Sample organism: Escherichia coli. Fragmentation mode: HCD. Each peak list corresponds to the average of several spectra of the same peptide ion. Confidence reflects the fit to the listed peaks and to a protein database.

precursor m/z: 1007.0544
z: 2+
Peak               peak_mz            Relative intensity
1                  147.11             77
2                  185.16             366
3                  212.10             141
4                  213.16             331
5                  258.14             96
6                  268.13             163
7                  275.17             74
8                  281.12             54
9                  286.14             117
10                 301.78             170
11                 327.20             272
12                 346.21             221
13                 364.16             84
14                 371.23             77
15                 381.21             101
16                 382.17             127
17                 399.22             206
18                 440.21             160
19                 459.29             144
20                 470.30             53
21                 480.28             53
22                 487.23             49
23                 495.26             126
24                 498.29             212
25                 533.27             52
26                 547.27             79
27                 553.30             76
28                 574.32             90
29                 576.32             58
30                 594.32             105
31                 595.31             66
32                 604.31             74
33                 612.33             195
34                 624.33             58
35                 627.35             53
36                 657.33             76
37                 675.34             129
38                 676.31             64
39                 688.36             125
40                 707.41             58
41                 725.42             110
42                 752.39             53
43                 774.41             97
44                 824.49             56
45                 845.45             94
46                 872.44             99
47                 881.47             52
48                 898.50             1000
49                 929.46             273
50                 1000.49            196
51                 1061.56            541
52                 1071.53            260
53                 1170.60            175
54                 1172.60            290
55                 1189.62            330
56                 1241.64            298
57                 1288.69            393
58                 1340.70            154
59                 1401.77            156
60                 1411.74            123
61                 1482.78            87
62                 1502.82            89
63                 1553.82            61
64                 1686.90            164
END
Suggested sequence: VINPSTLVQYPLNDIAQK
Probability correct: 99%
Alternative assignments: none close
Chemical formula: C91H149N23O28 | Calculated monoisotopic mass: 2012.0942 Da | Intensity explained: 65% | Taxon: Escherichia coli
Peak identities: 147.11: y1 | 275.17: y2 | 346.21: y3 | 459.29: y4 | 574.32: y5 | 688.36: y6 | 898.50: y8 | 1061.56: y9 | 1189.62: y10 | 595.31: y10++ | 1288.69: y11 | 1401.77: y12 | 1502.82: y13 | 1686.90: y15 | 213.16: b2 | 327.20: b3 | 612.33: b6 | 725.42: b7 | 824.49: b8 | 258.14: y2-NH3 | 881.47: y8-NH3 | 1172.60: y10-NH3 | 594.32: b6-H2O | 707.41: b7-H2O | 185.16: a2 | 212.10: internal NP | 268.13: internal PST-H2O | 286.14: internal PST | 399.22: internal PSTL | 440.21: internal PLND | 498.29: internal PSTLV | 553.30: internal PLNDI | 624.33: internal PLNDIA